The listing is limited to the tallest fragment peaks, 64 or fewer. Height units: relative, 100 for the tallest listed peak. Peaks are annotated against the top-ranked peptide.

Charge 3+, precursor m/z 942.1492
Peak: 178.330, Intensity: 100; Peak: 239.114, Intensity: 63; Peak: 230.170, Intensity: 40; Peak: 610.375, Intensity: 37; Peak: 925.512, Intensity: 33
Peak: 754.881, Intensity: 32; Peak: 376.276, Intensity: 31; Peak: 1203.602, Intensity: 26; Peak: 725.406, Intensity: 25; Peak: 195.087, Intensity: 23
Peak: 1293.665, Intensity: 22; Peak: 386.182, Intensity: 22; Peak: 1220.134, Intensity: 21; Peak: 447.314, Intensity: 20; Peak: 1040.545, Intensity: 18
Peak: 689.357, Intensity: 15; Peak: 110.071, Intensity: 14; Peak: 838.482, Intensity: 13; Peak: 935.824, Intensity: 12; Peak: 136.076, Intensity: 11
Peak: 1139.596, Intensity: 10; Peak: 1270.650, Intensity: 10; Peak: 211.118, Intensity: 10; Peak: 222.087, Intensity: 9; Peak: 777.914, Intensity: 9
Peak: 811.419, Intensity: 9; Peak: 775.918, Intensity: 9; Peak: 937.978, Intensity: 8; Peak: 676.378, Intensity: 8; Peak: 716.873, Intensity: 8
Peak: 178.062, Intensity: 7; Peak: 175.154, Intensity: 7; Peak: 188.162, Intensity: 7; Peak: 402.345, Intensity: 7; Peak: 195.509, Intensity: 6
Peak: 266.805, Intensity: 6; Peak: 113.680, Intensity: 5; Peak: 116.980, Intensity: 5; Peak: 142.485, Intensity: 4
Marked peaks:
376.276 y_1 +K(tmt)
447.314 y_2 +A
610.375 y_3 +Y
725.406 y_4 +D
838.482 y_5 +L
925.512 y_6 +S
1040.545 y_7 +D
1203.602 y_8 +Y
1220.134 y_19^2
1293.665 y_20^2 +F
239.114 b_2 +TH
386.182 b_3 +F
689.357 b_12^2
754.881 b_13^2 +M
811.419 b_14^2 +I
211.118 a_2
110.071 immonium H
136.076 immonium Y
230.170 cleaved tag
Rank 1: THFGGGK(tmt)TTGFGMIYDSLDYAK(tmt)
Match probability: 99%
Modifications: a TMT 6/10/11-plex tag on K7 and a TMT 6/10/11-plex tag on K22
From protein: Small ribosomal subunit protein eS24 (RPS24, P62847)
Location: 62-83
Observed mass: 2823.426 Da

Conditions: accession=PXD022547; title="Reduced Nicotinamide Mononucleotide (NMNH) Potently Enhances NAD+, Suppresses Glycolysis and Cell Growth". Taxon: Homo sapiens. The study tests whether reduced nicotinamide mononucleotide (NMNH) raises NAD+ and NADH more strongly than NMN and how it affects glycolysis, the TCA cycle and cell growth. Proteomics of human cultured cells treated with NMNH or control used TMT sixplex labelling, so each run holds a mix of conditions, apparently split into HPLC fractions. Conditions of this sample: material: cultured cells. Proteolysis: trypsin. The spectra come from Orbitrap Fusion Lumos, and fragmentation was by HCD.